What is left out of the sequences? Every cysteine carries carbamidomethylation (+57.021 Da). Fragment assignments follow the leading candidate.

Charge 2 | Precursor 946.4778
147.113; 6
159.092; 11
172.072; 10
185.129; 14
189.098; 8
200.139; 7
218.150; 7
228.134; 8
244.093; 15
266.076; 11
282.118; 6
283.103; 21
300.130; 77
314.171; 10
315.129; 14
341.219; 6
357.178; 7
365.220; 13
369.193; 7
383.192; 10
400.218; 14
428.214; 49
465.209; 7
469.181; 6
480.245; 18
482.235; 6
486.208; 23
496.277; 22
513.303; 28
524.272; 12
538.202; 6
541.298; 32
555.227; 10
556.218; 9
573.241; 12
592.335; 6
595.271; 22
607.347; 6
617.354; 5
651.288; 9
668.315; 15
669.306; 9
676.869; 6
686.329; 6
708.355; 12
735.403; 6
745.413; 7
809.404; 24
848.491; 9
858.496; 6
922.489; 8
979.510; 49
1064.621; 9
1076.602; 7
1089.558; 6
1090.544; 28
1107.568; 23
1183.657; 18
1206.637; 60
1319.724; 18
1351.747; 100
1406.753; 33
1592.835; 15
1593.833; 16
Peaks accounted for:
147.113,y1
218.150,y2
365.220,y3
480.245,y4
595.271,y5
708.355,y6
809.404,y7
922.489,y8
979.510,y9
1107.568,y10
1206.637,y11
1319.724,y12
1406.753,y13
1592.835,y14
172.072,b2
300.130,b3
486.208,b4
573.241,b5
686.329,b6
200.139,y2-H2O
1089.558,y10-H2O
1090.544,y10-NH3
282.118,b3-H2O
283.103,b3-NH3
469.181,b4-NH3
555.227,b5-H2O
556.218,b5-NH3
668.315,b6-H2O
228.134,internal-VQ
341.219,internal-IVQ
400.218,internal-QGLT
159.092,immonium W
1593.833,y14 isotope
Match: NGQWSIVQGLTIDDFAK (secure, 99%)
PTMs: none
Elemental formula: C85H130N22O27
Monoisotopic mass: 1890.9476 Da
Error: -3.4 ppm
Bonds covered: 15 of 16
Source protein: Malate dehydrogenase (PSYICH_LOCUS7078, A0A9P0GDA6)
Protein positions: 293-309
Taxon: Psylliodes chrysocephalus
Probable co-eluting peptide: LAENIPAPEVIQLLDEK (2+), giving b2 185.129, b3 314.171, b4 428.214, b5 541.298, y5 617.354, y6 745.413, y7 858.496, y10 1183.657, y12 1351.747

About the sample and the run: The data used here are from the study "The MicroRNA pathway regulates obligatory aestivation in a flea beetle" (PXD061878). The biological material was derived from Psylliodes chrysocephalus. Sample conditions: material: whole body, adult females (pool of 4). The protein sample was treated with trypsin for digestion. Acquisition details: instrument Q Exactive, fragmentation HCD.